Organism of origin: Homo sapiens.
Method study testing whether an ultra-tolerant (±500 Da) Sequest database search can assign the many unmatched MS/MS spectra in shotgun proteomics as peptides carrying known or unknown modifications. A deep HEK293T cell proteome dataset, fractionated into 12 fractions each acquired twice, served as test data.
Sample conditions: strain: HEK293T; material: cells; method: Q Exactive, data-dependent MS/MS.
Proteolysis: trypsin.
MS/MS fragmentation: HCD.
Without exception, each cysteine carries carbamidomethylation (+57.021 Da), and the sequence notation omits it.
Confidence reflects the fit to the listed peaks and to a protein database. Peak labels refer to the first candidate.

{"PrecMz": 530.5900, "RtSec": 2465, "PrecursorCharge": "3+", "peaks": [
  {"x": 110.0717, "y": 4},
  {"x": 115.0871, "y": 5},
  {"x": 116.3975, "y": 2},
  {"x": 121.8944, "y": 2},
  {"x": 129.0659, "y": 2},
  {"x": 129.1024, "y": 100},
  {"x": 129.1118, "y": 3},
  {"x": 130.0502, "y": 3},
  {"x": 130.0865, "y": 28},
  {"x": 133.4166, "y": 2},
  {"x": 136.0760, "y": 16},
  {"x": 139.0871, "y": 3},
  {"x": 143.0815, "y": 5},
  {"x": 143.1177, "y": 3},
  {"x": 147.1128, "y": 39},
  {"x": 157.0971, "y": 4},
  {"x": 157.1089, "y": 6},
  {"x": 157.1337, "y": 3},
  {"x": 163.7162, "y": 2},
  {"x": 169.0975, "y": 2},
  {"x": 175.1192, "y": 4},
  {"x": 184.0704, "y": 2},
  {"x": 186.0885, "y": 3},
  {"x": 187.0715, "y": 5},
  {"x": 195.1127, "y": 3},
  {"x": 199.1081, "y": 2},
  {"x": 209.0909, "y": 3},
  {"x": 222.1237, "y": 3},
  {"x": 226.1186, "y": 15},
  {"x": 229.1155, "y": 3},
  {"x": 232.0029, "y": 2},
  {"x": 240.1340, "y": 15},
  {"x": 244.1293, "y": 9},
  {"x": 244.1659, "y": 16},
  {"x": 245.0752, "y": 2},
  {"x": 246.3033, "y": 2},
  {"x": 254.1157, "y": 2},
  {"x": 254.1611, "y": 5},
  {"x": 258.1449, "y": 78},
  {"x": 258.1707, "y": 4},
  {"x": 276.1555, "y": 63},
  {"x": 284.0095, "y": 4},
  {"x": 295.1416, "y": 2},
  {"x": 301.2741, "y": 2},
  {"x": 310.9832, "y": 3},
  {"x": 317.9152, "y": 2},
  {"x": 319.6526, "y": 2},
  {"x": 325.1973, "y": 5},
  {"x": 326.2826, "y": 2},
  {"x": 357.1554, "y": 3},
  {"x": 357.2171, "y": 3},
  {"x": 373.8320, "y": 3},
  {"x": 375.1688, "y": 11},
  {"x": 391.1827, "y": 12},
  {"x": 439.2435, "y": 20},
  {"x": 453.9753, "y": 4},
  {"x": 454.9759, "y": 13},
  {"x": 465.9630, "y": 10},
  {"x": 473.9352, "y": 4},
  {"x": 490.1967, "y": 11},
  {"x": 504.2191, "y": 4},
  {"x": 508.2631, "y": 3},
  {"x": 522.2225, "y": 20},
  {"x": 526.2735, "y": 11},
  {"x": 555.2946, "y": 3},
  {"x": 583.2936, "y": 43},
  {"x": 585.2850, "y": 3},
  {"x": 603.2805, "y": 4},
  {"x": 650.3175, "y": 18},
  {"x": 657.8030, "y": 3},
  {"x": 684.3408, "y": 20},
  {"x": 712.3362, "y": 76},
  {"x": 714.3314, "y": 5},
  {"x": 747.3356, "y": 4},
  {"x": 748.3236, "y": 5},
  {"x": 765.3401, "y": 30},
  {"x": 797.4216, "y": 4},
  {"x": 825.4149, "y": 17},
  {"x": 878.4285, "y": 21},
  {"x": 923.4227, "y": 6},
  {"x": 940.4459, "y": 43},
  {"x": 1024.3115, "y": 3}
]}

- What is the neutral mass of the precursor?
  Take the m/z, subtract 1.00728, multiply what remains by 3, and you get 1588.748 Da.

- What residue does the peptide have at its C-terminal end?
  K (lysine).

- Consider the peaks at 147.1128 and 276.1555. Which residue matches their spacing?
  Subtraction gives 129.0427, which matches the residue mass of glutamate (E) (129.0426).

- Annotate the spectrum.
  147.11: y1 +K, 276.16: y2 +E, 391.18: y3 +D, 522.22: y4 +M, 650.32: y5 +K, 765.34: y6 +D, 878.43: y7 +L, 254.16: b2 +RP, 325.20: b3 +A, 439.24: b4 +N, 526.27: b5 +S, 583.29: b6 +G, 712.34: b7 +E, 825.41: b8 +L, 940.45: b9 +D, 657.80: b12++ +KMD, 129.10: y1-H2O, 130.09: y1-NH3, 258.14: y2-H2O, 747.34: y6-H2O, 748.32: y6-NH3, 508.26: b5-H2O, 923.42: b9-NH3, 129.11: a1, 684.34: a7, 797.42: a8, 169.10: PA internal, 186.09: AN internal, 187.07: GE internal, 244.13: DK internal, 245.08: DE internal, 375.17: DKM internal, 490.20: DKMD internal

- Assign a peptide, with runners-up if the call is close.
  RPANSGELDKMDEK
Conf.: 0.99

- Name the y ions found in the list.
  y1, y2, y3, y4, y5, y6 and y7.

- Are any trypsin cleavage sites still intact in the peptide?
  It contains 1, located after K10.

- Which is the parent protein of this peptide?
  Death-inducer obliterator 1 (DIDO1, Q9BTC0), residues 1201 to 1214.

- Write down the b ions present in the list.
  b2, b3, b4, b5, b6, b7, b8, b9 and b12.